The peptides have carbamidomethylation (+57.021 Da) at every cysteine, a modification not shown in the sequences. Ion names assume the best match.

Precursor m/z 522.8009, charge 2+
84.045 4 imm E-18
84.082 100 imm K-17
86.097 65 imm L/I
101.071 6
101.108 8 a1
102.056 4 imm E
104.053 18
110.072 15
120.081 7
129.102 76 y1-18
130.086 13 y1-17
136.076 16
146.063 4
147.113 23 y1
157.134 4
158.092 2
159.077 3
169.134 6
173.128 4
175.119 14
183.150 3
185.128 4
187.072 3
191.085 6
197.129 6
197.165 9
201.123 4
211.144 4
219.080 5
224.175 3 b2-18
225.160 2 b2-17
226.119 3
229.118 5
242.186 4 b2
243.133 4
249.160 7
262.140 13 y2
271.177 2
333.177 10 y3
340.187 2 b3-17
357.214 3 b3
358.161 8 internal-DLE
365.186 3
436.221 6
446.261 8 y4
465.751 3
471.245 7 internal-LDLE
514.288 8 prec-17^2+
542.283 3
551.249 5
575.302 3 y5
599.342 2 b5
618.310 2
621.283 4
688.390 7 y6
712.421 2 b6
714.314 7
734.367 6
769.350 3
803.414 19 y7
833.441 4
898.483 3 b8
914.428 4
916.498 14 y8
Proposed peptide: KLDLELADK [99%]
Formula: C46H81N11O16; Precursor error: +0.9 ppm; Explained intensity: 66%; Backbone bonds with an ion: 8 of 8; From protein: PilO (pilO, Q306N4); Taxon: Myxococcus xanthus; Neutral mass: 1043.587 Da; Order taken from the database: none

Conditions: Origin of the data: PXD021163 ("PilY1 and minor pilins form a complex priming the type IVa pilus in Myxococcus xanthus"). Organism(s): Myxococcus xanthus DK 1622. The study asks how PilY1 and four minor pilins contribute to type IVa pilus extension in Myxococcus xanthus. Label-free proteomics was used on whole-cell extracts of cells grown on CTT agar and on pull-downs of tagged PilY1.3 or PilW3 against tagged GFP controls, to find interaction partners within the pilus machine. The sample: strain: DK1622 derivative. Enzymatic digestion was performed using trypsin. Source instrument: Q Exactive.